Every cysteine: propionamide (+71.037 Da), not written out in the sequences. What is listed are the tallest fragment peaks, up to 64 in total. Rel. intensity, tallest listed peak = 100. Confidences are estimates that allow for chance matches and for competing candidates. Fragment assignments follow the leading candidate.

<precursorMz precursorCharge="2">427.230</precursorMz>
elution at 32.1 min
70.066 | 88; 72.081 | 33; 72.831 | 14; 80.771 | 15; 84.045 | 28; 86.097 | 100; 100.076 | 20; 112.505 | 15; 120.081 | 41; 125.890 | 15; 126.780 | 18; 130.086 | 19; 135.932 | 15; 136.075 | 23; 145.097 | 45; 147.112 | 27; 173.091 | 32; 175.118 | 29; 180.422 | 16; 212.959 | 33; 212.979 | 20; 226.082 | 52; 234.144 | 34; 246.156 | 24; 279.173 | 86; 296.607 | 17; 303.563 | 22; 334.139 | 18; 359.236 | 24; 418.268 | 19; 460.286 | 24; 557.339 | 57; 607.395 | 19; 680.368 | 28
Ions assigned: 175.118 y1 +R, 246.156 y2 +A, 359.236 y3 +L, 460.286 y4 +T, 557.339 y5 +P, 279.173 y5^2+, 226.082 b2 +(pyro)-QN, 84.045 a1, 70.066 P immonium, 86.097 L/I immonium
Peptide: (pyro)-QNAPTLAR
Match probability: 0.99
Competing matches: none found
Modified residues: cyclisation to pyroglutamate on the N-terminus
Molecular formula: C36H60N12O12
Explained intensity: 48%
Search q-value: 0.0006
Species: Bos taurus
Residues the ladder does not order: Q1-N2

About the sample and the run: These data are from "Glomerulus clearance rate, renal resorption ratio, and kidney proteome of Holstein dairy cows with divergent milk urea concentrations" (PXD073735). Material from Bos taurus was analysed. Experimental condition: strain: German Holstein; material: kidney cortex and medulla; medium: total mixed ration, 15% crude protein. Digestion was done with trypsin. Spectrometer: Q Exactive HF.